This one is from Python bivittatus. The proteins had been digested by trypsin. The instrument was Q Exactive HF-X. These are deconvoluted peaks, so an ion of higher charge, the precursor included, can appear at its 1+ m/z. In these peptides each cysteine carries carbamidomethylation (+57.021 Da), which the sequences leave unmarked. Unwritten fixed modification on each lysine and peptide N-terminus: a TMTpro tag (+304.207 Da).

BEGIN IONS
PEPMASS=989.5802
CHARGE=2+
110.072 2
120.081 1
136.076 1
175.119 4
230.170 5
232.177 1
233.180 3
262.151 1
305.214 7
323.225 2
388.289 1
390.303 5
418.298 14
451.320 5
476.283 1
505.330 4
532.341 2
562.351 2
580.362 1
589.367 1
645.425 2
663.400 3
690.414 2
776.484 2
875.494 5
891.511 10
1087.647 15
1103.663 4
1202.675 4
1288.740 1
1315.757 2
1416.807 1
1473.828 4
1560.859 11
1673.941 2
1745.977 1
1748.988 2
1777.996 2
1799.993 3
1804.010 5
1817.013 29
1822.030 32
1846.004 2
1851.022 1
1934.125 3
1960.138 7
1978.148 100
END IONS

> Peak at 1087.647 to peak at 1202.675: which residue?
Observed 115.028, residue mass 115.027, matched to aspartate (D).

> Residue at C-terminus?
Arginine (R)

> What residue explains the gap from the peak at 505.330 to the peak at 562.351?
Gap 57.021: glycine (G), residue mass 57.021.

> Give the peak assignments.
175.119  y1
262.151  y2
476.283  y4
589.367  y5
690.414  y6
875.494  y8
1087.647  y10
1202.675  y11
1315.757  y12
1416.807  y13
1473.828  y14
1560.859  y15
418.298  b1
505.330  b2
562.351  b3
663.400  b4
776.484  b5
891.511  b6
1103.663  b8
1288.740  b10
390.303  a1
1978.148  prec
305.214  cleaved tag

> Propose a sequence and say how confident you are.
1. LSGTIDVIGQTITISR [99%]

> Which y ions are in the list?
y1, y2, y4, y5, y6, y8, y10, y11, y12, y13, y14 and y15.

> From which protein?
Pre-mRNA 3'-end-processing factor FIP1 (FIP1L1, A0A9F5MZK5), residues 234 to 249.

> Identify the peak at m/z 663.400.
The annotation at m/z 663.400 is b4, which stands for the first 4 residues (LSGT), charge 1+.